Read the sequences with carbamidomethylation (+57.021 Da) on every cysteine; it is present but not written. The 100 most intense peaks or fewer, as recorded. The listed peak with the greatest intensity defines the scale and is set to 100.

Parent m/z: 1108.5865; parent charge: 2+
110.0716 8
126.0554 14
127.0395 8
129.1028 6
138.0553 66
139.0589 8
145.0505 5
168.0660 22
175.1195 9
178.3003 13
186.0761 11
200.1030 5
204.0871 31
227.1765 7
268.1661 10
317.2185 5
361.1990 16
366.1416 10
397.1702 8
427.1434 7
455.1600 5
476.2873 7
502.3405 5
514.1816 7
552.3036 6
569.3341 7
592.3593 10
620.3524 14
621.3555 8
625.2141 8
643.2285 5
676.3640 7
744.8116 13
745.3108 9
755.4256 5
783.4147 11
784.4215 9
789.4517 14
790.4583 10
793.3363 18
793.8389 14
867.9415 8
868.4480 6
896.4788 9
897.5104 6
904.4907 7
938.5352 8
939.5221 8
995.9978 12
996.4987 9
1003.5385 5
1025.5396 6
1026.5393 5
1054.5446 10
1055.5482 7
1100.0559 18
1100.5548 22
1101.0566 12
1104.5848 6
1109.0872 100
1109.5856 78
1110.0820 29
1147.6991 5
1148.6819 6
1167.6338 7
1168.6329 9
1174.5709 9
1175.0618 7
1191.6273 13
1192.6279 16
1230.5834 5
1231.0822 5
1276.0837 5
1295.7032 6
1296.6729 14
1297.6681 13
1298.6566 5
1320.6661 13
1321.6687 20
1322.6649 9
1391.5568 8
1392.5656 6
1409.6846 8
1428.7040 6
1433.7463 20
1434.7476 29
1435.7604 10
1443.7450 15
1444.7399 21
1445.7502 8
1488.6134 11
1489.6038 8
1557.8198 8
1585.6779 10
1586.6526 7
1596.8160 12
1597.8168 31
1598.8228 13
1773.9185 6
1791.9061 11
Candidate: LLAQGHYLESTVDIAESTLR (99%)
Elemental formula: C97H158N26O33; Mass error: +4.5 ppm; Matched intensity: 27%; Bonds covered: 11 of 19; Order not shown by the fragments: A3-H6, V12-D13, A15-E16, S17-L19
Ion assignments: 175.1195 (y1), 476.2873 (y4), 676.3640 (y6), 789.4517 (y7), 1003.5385 (y9), 1104.5848 (y10), 1191.6273 (y11), 1320.6661 (y12), 1433.7463 (y13), 1596.8160 (y14), 227.1765 (b2), 620.3524 (b6), 783.4147 (b7), 1025.5396 (b9), 592.3593 (a6), 755.4256 (a7), 1100.0559 (precursor-NH3++), 110.0716 (immonium H), 621.3555 (b6 isotope), 784.4215 (b7 isotope), 790.4583 (y7 isotope), 1026.5393 (b9 isotope), 1100.5548 (precursor-NH3++ isotope), 1101.0566 (precursor-NH3++ 2nd isotope), 1192.6279 (y11 isotope), 1321.6687 (y12 isotope), 1322.6649 (y12 2nd isotope), 1434.7476 (y13 isotope), 1435.7604 (y13 2nd isotope)

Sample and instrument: Peptides were produced with trypsin as the protease. Mass spectrometer: Orbitrap Fusion Lumos. Fragmentation method: HCD.